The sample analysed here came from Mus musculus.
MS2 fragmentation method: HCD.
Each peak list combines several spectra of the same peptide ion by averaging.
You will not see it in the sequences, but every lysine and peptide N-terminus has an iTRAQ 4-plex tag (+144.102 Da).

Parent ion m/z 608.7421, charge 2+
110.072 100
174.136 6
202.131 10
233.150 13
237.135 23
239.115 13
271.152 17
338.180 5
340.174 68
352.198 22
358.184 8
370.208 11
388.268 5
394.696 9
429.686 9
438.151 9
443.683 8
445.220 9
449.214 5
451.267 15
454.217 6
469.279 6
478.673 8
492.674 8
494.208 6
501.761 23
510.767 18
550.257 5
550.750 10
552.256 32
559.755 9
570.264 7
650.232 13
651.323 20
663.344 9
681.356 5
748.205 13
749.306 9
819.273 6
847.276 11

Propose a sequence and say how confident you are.
1. GS(ph)S(ph)PDVHTL, high

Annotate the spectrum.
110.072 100 imm(H)
174.136 6 a1
202.131 10 b1
233.150 13 y2
237.135 23 internal VH
239.115 13 internal HT
271.152 17 b2-H3PO4
338.180 5 internal VHT
340.174 68 ?
352.198 22 y3-H2O
358.184 8 ?
370.208 11 y3
388.268 5 ?
394.696 9 ?
429.686 9 ?
438.151 9 b3-H3PO4
443.683 8 b7-H3PO4++
445.220 9 ?
449.214 5 internal PDVH
451.267 15 y4-H2O
454.217 6 ?
469.279 6 y4
478.673 8 ?
492.674 8 b7++
494.208 6 b8-H3PO4++
501.761 23 ?
510.767 18 ?
550.257 5 internal PDVHT
550.750 10 ?
552.256 32 ?
559.755 9 precursor-H3PO4++
570.264 7 ?
650.232 13 b5-H3PO4
651.323 20 ?
663.344 9 y6-H2O
681.356 5 y6
748.205 13 b5
749.306 9 b6-H3PO4
819.273 6 a6
847.276 11 b6

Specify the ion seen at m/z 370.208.
At m/z 370.208: y3, corresponding to the last 3 residues (HTL), charge 1+.

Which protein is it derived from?
Caveolae-associated protein 1 (Cavin1, O54724), residues 366 to 374.

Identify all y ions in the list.
y2, y3, y4 and y6.